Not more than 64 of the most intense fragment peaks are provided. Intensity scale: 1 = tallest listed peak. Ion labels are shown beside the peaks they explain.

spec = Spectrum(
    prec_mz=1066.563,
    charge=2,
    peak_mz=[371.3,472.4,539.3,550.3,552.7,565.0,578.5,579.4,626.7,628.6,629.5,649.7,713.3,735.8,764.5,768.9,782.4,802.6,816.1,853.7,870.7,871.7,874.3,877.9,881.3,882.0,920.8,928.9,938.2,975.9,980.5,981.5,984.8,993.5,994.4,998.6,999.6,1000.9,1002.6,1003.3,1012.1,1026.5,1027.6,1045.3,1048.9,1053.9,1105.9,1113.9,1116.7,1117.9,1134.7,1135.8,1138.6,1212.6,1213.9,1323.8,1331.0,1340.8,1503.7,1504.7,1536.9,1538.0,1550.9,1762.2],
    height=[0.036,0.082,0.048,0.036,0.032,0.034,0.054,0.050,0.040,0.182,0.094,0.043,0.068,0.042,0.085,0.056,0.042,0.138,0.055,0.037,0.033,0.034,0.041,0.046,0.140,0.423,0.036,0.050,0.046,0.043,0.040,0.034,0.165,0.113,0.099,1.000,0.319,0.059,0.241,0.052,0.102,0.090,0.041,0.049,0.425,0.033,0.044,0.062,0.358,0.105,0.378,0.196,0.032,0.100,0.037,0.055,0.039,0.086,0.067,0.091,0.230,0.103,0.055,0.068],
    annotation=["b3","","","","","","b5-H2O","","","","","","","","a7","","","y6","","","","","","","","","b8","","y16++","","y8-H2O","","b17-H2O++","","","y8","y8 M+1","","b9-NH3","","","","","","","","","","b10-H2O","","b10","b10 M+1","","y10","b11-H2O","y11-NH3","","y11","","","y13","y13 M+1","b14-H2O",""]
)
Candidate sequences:
1. EKLPQPVQVDPVTHC(+57.02)KEK, 0.99
Modified residues: carbamidomethylation on C15; Formula: C93H154N26O29S; Explained intensity: 53%; Backbone bonds with an ion: 7 of 17; Protein: Integrin beta-1 (Itgb1, P09055); Species: Mus musculus; Measured neutral mass: 2131.111 Da

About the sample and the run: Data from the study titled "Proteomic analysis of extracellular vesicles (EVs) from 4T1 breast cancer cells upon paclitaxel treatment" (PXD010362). Organism: Mus musculus. The sample: strain: 4T1; material: extracellular vesicles; treatment: paclitaxel; time: 72 h; medium: EV-depleted medium with 5% FBS. The spectra were recorded on LTQ Orbitrap Elite. Expect fragment mass errors of up to 0.5 m/z.